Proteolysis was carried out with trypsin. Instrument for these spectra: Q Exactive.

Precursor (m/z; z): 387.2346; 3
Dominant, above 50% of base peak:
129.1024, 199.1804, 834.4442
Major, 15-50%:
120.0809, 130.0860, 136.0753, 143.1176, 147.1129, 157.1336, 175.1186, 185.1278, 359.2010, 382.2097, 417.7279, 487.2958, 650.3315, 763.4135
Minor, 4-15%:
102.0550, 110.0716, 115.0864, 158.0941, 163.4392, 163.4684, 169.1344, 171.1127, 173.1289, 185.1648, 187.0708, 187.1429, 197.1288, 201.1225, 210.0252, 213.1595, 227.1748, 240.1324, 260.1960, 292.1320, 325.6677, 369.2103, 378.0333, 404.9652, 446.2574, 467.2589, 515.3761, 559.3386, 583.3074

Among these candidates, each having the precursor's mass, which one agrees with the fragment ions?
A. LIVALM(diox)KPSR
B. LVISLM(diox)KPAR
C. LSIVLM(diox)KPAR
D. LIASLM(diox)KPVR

A, which is LIVALM(diox)KPSR. b and y ions that find a matching peak: 11 for A, 4 for B, 2 for C and 3 for D.

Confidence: highly likely
Fragment ions: 175.1186 (y1), 359.2010 (y3), 487.2958 (y4), 650.3315 (y5), 325.6677 (y5²⁺), 763.4135 (y6), 382.2097 (y6²⁺), 834.4442 (y7), 417.7279 (y7²⁺), 467.2589 (y8²⁺), 227.1748 (b2), 158.0941 (y1-NH3), 199.1804 (a2), 143.1176 (int(VA-CO)), 157.1336 (int(AL-CO)), 171.1127 (int(VA)), 185.1278 (int(AL)), 185.1648 (int(IV-CO)), 213.1595 (int(IV)), 292.1320 (int(M(diox)K))